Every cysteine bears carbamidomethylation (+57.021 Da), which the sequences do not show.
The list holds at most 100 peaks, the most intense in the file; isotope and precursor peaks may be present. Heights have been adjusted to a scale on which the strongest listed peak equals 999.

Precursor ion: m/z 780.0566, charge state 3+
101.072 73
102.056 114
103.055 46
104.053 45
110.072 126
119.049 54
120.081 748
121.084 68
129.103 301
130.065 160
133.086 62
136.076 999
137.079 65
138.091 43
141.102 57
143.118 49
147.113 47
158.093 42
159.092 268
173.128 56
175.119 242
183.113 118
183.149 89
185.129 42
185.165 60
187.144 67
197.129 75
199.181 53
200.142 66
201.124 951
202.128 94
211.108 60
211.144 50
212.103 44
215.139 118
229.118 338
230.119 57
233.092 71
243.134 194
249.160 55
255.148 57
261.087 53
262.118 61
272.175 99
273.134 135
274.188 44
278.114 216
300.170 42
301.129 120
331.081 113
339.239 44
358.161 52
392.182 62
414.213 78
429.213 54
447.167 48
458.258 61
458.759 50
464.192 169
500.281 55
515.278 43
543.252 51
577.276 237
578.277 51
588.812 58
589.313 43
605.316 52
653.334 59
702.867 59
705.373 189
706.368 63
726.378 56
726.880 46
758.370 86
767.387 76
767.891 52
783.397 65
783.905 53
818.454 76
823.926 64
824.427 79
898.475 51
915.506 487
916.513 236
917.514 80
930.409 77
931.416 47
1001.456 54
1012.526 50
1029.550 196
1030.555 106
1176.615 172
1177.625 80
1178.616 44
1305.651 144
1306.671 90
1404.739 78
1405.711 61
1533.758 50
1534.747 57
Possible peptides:
1. DLYNWLEVEFNPLKLCER (99%)
Modifications: only the fixed ones
Share of listed intensity explained: 75%
Source protein: Eukaryotic translation initiation factor 3 subunit A (EIF3A, Q14152)
Measured neutral mass: 2337.148 Da
Residues whose order the peaks leave open: D1-L2, N4-W5, C16-E17
Labelled peaks:
102.056  immonium E
120.081  immonium F
121.084  immonium F iso1
136.076  immonium Y
137.079  immonium Y iso1
158.093  y1-NH3
159.092  immonium W
175.119  y1
183.149  internal-PL-CO
201.124  a2
202.128  a2 iso1
211.108  b2-H2O
211.144  internal-PL
212.103  internal-NP
215.139  internal-LE-CO
229.118  b2
243.134  internal-LE
262.118  internal-FN
272.175  internal-WL-CO
273.134  internal-NW-CO
278.114  internal-YN
300.170  internal-WL
301.129  internal-NW
339.239  internal-PLK
358.161  internal-EVE
392.182  b3
414.213  internal-NWL
429.213  internal-WLE
447.167  y3-NH3
458.258  y7++
458.759  y7++ iso1
464.192  y3
515.278  y8++
543.252  internal-NWLE
577.276  y4
578.277  y4 iso1
588.812  y9++
589.313  y9++ iso1
653.334  y10++
702.867  y11++
705.373  y5
767.387  y12++
767.891  y12++ iso1
818.454  y6
823.926  y13++
824.427  y13++ iso1
898.475  y7-NH3
915.506  y7
916.513  y7 iso1
917.514  y7 iso2
1012.526  y8-NH3
1029.550  y8
1030.555  y8 iso1
1176.615  y9
1177.625  y9 iso1
1305.651  y10
1404.739  y11
1533.758  y12

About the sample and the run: This sample is of Homo sapiens origin. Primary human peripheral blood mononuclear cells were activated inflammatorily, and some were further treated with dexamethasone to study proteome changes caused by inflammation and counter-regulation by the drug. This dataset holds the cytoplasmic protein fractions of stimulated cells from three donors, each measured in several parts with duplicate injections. Recorded for this sample: material: peripheral blood mononuclear cells; treatment: inflammatory stimulation; extract: cytoplasmic protein fraction; method: Q Exactive, shotgun LC-MS/MS. Digested with trypsin. The method of fragmentation was HCD.